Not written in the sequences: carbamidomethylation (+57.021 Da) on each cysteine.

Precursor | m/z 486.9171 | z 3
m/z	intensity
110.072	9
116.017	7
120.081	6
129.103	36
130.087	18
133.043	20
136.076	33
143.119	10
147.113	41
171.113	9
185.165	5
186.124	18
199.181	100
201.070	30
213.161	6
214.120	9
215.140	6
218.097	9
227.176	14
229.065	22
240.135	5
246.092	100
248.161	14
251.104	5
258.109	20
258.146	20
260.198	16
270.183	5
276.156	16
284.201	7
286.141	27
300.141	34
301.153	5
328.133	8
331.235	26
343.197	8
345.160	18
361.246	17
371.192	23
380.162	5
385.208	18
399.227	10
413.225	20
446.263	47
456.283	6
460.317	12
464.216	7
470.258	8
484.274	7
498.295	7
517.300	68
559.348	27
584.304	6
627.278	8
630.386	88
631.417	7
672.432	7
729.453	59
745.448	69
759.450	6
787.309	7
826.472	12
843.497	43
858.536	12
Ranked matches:
  GKDYYCILGIEK - almost certain
Intensity explained: 23%
Bonds covered: 9 of 11
From protein: DnaJ homolog subfamily B member 4 (DNAJB4, Q9UDY4)
Taxon: Homo sapiens
Peak labels: 147.11 y1; 276.16 y2; 446.26 y4; 559.35 y5; 672.43 y6; 186.12 b2; 301.15 b3; 464.22 b4; 627.28 b5; 787.31 b6; 129.10 y1-H2O; 130.09 y1-NH3; 258.15 y2-H2O; 133.04 Imm-C(cam); 136.08 Imm-Y
Another precursor seems to contribute: MNVLADALK (2+), giving 246.09 b2; 260.20 y2; 331.24 y3; 345.16 b3; 517.30 y5; 630.39 y6; 729.45 y7; 843.50 y8

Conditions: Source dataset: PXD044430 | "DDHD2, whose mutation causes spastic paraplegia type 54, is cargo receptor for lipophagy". The sample analysed here came from Homo sapiens. Sample details: strain: 293T; material: cell lysate; genotype: FLAG-DDHD2 overexpression; treatment: oleic acid; extract: anti-FLAG immunoprecipitation. Digestion protease: trypsin. Fragmentation was carried out by HCD, with Orbitrap Fusion Lumos as the instrument.